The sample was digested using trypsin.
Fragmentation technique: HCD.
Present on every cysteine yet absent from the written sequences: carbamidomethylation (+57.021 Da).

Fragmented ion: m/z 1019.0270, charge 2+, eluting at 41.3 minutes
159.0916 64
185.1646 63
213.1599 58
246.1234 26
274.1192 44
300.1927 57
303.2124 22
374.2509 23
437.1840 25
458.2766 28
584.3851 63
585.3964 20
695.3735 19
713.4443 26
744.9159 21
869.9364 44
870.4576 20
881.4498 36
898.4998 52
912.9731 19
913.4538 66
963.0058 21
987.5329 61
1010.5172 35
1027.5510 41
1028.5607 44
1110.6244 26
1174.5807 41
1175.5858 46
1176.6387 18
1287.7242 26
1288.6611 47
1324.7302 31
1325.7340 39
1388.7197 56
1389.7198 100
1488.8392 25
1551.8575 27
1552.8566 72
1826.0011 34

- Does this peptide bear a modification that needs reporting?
  Yes - oxidation on M8.

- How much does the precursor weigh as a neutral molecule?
  Taking the proton mass 1.00728 off the m/z and then multiplying by 2 gives 2036.039 Da.

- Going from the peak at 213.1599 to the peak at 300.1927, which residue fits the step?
  Subtraction gives 87.0328, which matches the residue mass of serine (S) (87.0320).

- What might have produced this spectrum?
  LVSWYTLM(+15.99)EGQEPIARK, probability 99%

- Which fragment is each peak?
  imm. W 159.0916, a(2) 185.1646, b(2) 213.1599, b(3) 300.1927, y(2) 303.2124, y(3) 374.2509, internal SWY 437.1840, y(5) 584.3851, y(6) 713.4443, y(8) 898.4998, b(8) 1010.5172, y(9) 1027.5510, y(9) M+1 1028.5607, y(10) 1174.5807, y(10) M+1 1175.5858, y(12)-CH4SO 1324.7302, y(12)-CH4SO M+1 1325.7340, y(12) 1388.7197

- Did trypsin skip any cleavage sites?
  After R16; 1 in total.

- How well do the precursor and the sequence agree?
  The calculated m/z comes out at 1019.0273, for an error of -0.3 ppm.

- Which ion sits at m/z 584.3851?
  The peak at m/z 584.3851 is assigned to y(5), which represents the last 5 residues (PIARK), charge 1+.